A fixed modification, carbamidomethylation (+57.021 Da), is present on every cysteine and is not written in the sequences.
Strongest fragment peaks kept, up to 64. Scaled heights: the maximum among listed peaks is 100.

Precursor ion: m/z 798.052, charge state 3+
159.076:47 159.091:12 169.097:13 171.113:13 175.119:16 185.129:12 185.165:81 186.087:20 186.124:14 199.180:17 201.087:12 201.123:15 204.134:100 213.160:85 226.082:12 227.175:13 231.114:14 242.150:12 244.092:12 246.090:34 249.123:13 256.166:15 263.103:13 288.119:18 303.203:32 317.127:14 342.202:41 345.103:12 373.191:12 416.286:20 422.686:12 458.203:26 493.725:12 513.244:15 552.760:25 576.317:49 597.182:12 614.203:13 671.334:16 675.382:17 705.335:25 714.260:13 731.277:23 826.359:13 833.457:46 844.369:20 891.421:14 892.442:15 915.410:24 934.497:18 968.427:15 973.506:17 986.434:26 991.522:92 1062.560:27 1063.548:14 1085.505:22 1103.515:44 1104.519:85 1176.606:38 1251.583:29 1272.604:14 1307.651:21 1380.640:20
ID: SAENDDVLAAVMNAGTGTVCLVGK, 0.99
Modified residues: only the fixed ones | Calculated monoisotopic mass: 2391.1410 Da | Intensity explained: 68% | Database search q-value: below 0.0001 | Precursor neutral mass: 2391.134 Da
Assigned peaks:
159.076 47 b2
159.091 12 unknown
169.097 13 unknown
171.113 13 int AV
175.119 16 unknown
185.129 12 int LA
185.165 81 int VL-CO
186.087 20 int NA
186.124 14 y2-H2O
199.180 17 unknown
201.087 12 int AE
201.123 15 int TV
204.134 100 y2
213.160 85 int VL
226.082 12 int EN-H2O
227.175 13 unknown
231.114 14 int VM
242.150 12 int AAV
244.092 12 int EN
246.090 34 int MN
249.123 13 unknown
256.166 15 int LAA
263.103 13 unknown
288.119 18 b3
303.203 32 y3
317.127 14 int MNA
342.202 41 unknown
345.103 12 int NDD
373.191 12 int VCL
416.286 20 y4
422.686 12 unknown
458.203 26 unknown
493.725 12 unknown
513.244 15 unknown
552.760 25 unknown
576.317 49 y5
597.182 12 unknown
614.203 13 b6-H2O
671.334 16 unknown
675.382 17 y6
705.335 25 unknown
714.260 13 b7-NH3
731.277 23 b7
826.359 13 b8-H2O
833.457 46 y8
844.369 20 b8
891.421 14 unknown
892.442 15 unknown
915.410 24 b9
934.497 18 y9
968.427 15 b10-H2O
973.506 17 y10-H2O
986.434 26 b10
991.522 92 y10
1062.560 27 y11
1063.548 14 unknown
1085.505 22 b11
1103.515 44 unknown
1104.519 85 unknown
1176.606 38 y12
1251.583 29 unknown
1272.604 14 unknown
1307.651 21 y13
1380.640 20 unknown

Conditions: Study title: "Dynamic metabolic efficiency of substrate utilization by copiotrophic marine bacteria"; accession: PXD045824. The study covers Alteromonas macleodii and Ruegeria pomeroyi DSS-3. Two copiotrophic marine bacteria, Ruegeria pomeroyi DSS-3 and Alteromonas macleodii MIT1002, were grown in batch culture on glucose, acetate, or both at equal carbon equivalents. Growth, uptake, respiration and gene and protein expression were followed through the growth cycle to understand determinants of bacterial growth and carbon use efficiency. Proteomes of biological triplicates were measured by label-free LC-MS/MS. Protein digestion was performed with trypsin. The instrument used was Orbitrap Fusion.